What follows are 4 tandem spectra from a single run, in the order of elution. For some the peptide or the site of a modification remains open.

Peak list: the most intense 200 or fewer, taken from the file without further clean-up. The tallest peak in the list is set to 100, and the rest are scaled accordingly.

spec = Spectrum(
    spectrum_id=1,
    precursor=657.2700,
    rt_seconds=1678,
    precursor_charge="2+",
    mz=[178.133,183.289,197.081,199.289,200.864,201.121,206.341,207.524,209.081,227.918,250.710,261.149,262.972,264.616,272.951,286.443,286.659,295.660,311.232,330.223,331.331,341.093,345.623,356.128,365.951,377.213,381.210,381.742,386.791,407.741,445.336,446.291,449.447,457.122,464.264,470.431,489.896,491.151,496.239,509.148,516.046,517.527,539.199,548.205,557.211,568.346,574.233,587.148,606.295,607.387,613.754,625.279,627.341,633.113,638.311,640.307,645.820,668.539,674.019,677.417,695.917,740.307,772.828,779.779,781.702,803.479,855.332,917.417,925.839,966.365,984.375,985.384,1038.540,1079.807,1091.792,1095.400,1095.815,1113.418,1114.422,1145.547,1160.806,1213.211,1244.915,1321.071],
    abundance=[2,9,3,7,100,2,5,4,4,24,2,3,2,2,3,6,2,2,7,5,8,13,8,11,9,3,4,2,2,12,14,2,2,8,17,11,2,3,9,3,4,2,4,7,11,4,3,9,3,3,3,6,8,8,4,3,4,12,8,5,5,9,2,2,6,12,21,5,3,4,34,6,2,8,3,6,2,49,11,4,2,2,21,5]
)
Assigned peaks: b_2 201.121, y_3 381.210, y_4 496.239, y_9-H2O++ 548.205, y_9++ 557.211, b_5 574.233, y_10++ 613.754, y_5 625.279, y_6 740.307, y_7 855.332, y_8-H2O 966.365, y_8 984.375, y_8 iso1 985.384, y_9-H2O 1095.400, y_9 1113.418, y_9 iso1 1114.422
Proposed peptide: SLEQ(deam)DDEDSFK - 0.99
PTMs: deamidation on Q4 | Elemental formula: C54H80N12O26 | Share of listed intensity explained: 27% | Protein's organism: Bombyx mori | Order taken from the database: S9-K11

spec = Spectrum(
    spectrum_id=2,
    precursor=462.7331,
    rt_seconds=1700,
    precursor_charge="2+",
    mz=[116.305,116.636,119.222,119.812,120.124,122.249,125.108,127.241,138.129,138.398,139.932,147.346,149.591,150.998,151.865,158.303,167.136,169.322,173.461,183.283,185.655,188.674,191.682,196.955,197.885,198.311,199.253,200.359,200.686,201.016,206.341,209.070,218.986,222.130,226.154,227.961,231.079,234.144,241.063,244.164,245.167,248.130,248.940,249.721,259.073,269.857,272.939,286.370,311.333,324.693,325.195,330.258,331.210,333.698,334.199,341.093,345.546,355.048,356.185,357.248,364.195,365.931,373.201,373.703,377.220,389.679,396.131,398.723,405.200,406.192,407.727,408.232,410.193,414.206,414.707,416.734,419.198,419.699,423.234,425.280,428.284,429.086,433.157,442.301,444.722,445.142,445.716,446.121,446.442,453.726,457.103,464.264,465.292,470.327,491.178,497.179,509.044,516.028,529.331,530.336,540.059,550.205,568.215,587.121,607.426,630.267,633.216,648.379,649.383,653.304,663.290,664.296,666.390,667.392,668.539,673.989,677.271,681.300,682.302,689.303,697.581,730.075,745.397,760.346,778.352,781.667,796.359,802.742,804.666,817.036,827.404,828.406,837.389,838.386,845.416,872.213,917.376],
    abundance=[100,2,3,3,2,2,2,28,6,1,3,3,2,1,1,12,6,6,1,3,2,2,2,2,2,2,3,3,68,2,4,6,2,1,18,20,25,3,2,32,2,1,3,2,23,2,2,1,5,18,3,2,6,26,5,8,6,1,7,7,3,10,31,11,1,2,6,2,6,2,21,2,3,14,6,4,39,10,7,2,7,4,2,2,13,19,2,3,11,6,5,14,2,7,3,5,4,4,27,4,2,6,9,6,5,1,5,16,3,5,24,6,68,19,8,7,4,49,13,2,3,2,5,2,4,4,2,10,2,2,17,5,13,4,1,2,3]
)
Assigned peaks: y_2-H2O 226.154, a_2 231.079, b_2-H2O 241.063, y_2 244.164, y_2 iso1 245.167, b_2 259.073, y_6-H2O++ 324.693, y_6-H2O++ iso1 325.195, y_6++ 333.698, y_6++ iso1 334.199, y_3 357.248, b_7++ 389.679, b_3 396.131, y_7-H2O++ 405.200, y_7++ 414.206, y_7++ iso1 414.707, internal-HTAL 423.234, y_4 428.284, prec-H2O++ 453.726, b_4 497.179, y_5 529.331, y_5 iso1 530.336, b_5-H2O 550.205, b_5 568.215, y_6-H2O 648.379, y_6-H2O iso1 649.383, a_6 653.304, b_6-H2O 663.290, b_6-H2O iso1 664.296, y_6 666.390, y_6 iso1 667.392, b_6 681.300, b_6 iso1 682.302, b_7-H2O 760.346, b_7 778.352, y_7 827.404, y_7 iso1 828.406
Proposed peptide: PC[+58.0055]HTALPK - 0.90
Protein's organism: Bombyx mori

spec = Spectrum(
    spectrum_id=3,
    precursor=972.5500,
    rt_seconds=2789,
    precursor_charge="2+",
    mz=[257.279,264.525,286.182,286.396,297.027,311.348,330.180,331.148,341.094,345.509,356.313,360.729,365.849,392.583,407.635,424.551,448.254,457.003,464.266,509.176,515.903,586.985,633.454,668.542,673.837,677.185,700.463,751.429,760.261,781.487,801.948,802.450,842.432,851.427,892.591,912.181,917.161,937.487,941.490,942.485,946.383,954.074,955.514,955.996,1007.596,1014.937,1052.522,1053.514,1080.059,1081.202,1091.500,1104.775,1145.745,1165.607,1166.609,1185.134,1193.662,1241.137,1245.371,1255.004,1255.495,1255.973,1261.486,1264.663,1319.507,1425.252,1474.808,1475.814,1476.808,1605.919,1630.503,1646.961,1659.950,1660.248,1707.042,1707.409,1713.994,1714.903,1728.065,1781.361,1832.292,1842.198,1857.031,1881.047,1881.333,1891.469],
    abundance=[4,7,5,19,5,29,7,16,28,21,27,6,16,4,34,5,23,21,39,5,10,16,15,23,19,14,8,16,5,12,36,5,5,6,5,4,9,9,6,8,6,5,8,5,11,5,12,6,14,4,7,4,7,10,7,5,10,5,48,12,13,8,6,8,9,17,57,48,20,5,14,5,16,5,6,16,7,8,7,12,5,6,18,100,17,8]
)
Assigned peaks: y_7 751.429, y_15++ 801.948, y_15++ iso1 802.450, b_8 892.591, y_9 937.487, b_9 1007.596, y_10 1052.522, y_11 1165.607, y_11 iso1 1166.609, b_11 1193.662, y_12 1264.663, y_14 1474.808, y_14 iso1 1475.814, y_14 iso2 1476.808, y_16-NH3 1714.903
Proposed peptide: VLEKPIVIDADGLYAISK - 0.80

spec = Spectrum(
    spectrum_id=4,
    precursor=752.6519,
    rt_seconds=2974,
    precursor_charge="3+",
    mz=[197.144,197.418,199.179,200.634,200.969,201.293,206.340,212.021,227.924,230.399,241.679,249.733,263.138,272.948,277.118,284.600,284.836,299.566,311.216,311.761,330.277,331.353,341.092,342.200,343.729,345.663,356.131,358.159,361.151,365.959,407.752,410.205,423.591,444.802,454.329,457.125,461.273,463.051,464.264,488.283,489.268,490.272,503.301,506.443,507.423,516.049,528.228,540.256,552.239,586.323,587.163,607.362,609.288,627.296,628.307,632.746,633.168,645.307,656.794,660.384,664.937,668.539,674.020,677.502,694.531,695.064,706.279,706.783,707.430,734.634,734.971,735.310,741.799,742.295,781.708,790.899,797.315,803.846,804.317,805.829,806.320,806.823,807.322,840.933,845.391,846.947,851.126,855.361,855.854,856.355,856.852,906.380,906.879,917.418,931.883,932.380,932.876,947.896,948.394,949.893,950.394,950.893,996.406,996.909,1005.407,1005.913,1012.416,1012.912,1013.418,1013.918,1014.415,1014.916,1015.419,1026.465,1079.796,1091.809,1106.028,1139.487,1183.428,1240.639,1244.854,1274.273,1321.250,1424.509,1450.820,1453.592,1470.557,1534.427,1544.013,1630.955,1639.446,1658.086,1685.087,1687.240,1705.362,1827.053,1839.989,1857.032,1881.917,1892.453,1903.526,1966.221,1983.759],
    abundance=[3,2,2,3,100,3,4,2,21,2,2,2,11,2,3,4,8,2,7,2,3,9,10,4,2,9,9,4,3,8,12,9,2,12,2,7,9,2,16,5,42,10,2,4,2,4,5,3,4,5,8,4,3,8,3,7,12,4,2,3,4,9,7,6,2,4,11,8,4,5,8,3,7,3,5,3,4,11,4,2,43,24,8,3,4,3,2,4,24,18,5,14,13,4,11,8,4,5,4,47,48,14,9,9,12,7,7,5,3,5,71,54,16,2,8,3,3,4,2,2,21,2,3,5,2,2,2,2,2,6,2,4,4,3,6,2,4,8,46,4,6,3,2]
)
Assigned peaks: b_3 358.159, b_5-H2O 528.228, y_9++ 552.239, b_6-H2O 627.296, y_10++ 632.746, b_6 645.307, y_11++ 706.279, y_11++ iso1 706.783, y_12++ 741.799, y_12++ iso1 742.295, y_13-H2O++ 797.315, y_13++ 806.320, y_13++ iso1 806.823, y_13++ iso2 807.322, b_8 845.391, y_14++ 855.854, y_14++ iso1 856.355, y_14++ iso2 856.852, y_15++ 906.380, y_15++ iso1 906.879, y_16++ 949.893, y_16++ iso1 950.394, y_16++ iso2 950.893, y_17-H2O++ 1005.407, y_17-H2O++ iso1 1005.913, y_17++ 1014.415, y_17++ iso1 1014.916, y_17++ iso2 1015.419
Proposed peptide: DLESTVEAFC[+58.0055]GDEN[+0.9840]DHFLR - 0.80

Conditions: Source organism: Bombyx mori. The proteins underwent trypsin digestion. Acquisition instrument: LTQ Orbitrap.